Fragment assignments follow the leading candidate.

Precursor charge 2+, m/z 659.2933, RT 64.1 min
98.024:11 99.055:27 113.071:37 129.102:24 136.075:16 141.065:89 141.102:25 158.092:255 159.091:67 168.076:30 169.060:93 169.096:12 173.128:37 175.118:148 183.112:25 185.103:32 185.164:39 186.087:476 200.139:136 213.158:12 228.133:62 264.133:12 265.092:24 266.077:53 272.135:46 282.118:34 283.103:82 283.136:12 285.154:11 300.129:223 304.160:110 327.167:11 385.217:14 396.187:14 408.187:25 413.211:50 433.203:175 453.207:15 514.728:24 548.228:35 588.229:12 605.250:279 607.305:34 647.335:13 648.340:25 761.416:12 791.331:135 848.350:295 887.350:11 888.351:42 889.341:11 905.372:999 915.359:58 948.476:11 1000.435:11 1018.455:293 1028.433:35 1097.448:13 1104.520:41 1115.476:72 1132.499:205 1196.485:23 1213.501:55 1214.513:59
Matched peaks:
175.12 y1
304.16 y2
433.20 y3
548.23 y4
605.25 y5
791.33 y6
848.35 y7
905.37 y8
1018.46 y9
1132.50 y10
186.09 b2
300.13 b3
413.21 b4
588.23 y5-NH3
888.35 y8-NH3
1115.48 y10-NH3
168.08 b2-H2O
169.06 b2-NH3
282.12 b3-H2O
283.10 b3-NH3
396.19 b4-NH3
453.21 b5-NH3
158.09 a2
272.14 a3
385.22 a4
200.14 int(NL-CO)
228.13 int(NL)
285.15 int(NLG)
159.09 imm W
Rank 1: NANLGGWGDEER
Assignment confidence: 0.99
Mods: none; Chemical formula: C54H80N18O21; Calculated monoisotopic mass: 1316.5745 Da; Mass error: -1.9 ppm; Explained intensity: 82%; Neutral mass: 1316.572 Da; Order not shown by the fragments: N1-A2

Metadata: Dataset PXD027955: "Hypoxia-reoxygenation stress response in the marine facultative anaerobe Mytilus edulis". The sample originates from Mytilus edulis. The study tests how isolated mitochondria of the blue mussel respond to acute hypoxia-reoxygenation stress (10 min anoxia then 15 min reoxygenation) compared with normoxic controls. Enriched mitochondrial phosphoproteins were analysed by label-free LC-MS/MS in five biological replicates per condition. Sample details: material: digestive gland mitochondria; extract: phosphoprotein enrichment; treatment: hypoxia-reoxygenation (10 min anoxia, 15 min reoxygenation). For digestion, trypsin was used. Spectra were acquired on Q Exactive.